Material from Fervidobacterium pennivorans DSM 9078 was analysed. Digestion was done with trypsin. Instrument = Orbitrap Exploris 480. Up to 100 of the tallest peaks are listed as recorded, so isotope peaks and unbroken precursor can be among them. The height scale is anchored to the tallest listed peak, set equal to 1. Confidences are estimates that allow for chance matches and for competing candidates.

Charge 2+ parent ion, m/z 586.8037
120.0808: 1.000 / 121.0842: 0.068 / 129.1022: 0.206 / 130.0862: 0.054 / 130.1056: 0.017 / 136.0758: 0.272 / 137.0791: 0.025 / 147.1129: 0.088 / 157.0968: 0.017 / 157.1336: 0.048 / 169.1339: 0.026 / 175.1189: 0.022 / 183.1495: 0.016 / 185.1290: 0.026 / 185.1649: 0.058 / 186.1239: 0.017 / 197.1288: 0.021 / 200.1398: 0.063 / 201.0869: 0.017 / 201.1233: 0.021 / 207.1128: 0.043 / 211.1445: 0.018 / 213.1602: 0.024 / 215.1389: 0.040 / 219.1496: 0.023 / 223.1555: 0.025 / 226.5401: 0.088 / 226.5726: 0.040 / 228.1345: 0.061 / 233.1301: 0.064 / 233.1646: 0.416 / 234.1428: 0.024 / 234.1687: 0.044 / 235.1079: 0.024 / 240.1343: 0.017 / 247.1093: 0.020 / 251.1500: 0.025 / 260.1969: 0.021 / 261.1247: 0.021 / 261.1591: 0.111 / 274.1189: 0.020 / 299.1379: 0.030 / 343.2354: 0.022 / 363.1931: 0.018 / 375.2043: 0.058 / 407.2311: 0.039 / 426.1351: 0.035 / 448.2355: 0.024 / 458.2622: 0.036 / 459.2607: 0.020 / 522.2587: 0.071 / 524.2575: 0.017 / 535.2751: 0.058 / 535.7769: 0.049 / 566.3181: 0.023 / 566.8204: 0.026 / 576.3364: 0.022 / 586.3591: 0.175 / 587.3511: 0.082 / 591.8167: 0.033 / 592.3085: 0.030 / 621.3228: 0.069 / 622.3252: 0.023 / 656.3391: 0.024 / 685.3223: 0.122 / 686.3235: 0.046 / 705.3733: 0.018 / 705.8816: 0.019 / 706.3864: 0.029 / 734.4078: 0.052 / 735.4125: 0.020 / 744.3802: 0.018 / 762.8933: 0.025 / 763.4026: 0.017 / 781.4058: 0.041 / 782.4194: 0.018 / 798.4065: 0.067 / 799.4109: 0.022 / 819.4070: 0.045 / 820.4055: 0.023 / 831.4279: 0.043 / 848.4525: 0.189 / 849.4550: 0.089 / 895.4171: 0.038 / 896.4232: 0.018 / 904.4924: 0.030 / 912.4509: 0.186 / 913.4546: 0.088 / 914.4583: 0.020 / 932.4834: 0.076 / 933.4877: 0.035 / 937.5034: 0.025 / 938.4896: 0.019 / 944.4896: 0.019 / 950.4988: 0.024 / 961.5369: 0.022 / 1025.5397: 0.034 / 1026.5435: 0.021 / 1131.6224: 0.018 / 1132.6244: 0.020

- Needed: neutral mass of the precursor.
  Computed: 1171.593 Da. Method: (m/z − 1.00728) × 2.

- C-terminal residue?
  K = lysine.

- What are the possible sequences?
  FLNLYDM(ox)LK
How sure: 0.99

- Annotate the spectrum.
  120.0808 [Imm-F], 121.0842 [Imm-F iso1], 129.1022 [y1-H2O], 130.0862 [y1-NH3], 130.1056 [y1-H2O iso1], 136.0758 [Imm-Y], 137.0791 [Imm-Y iso1], 147.1129 [y1], 200.1398 [int LN-CO], 228.1345 [int LN], 233.1301 [int M(ox)L-CO], 233.1646 [a2], 234.1687 [a2 iso1], 260.1969 [y2], 261.1247 [int M(ox)L], 261.1591 [b2], 343.2354 [y3-CH4SO], 375.2043 [b3], 407.2311 [y3], 426.1351 [int YDM(ox)], 458.2622 [y4-CH4SO], 522.2587 [y4], 621.3228 [y5-CH4SO], 622.3252 [y5-CH4SO iso1], 685.3223 [y5], 686.3235 [y5 iso1], 734.4078 [y6-CH4SO], 735.4125 [y6-CH4SO iso1], 798.4065 [y6], 799.4109 [y6 iso1], 848.4525 [y7-CH4SO], 849.4550 [y7-CH4SO iso1], 912.4509 [y7], 913.4546 [y7 iso1], 914.4583 [y7 iso2], 961.5369 [y8-CH4SO], 1025.5397 [y8], 1026.5435 [y8 iso1]

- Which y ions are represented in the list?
  y1, y2, y3, y4, y5, y6, y7 and y8.

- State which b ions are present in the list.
  b2 and b3.

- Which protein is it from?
  Glycoside hydrolase (Ferpe_1204, H9UCP9), residues 489 to 497.

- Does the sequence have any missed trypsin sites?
  None present.